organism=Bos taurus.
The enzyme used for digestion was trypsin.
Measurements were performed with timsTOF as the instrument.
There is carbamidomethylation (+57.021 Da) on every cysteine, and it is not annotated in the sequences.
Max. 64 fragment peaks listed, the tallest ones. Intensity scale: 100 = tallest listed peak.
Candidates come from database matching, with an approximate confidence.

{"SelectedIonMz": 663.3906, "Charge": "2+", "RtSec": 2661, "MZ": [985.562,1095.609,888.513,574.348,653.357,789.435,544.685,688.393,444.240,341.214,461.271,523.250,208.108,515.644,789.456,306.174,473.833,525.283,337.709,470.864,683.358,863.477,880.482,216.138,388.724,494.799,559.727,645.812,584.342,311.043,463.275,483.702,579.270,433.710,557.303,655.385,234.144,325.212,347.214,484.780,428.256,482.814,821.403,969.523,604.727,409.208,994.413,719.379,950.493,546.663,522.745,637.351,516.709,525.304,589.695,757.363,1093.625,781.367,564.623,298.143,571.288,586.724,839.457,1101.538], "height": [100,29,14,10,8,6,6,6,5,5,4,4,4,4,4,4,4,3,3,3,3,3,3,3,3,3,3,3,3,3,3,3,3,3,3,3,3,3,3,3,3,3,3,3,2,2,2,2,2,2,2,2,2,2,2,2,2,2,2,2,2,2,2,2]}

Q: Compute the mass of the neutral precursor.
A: The neutral mass is 1324.767 Da, from (m/z − 1.00728) × 2.

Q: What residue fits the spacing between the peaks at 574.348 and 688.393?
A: A difference of 114.045 is observed; it matches asparagine (N), residue mass 114.043.

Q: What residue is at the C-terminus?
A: Lysine [K].

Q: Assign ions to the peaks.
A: [(234.144, "y2"), (461.271, "y4"), (574.348, "y5"), (688.393, "y6"), (789.456, "y7"), (888.513, "y8"), (985.562, "y9"), (557.303, "y10++"), (341.214, "b3"), (216.138, "y2-H2O"), (444.240, "y4-NH3"), (484.780, "y9-NH3++"), (1095.609, "y10-H2O"), (653.357, "int. PVTNLQ")]

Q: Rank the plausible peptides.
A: {"VLQPVTNLQVSK": "99%"}

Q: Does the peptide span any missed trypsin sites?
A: The peptide contains none.

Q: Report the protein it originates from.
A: Immunoglobulin superfamily member 3 (IGSF3, F1MJ00), residues 693 to 704.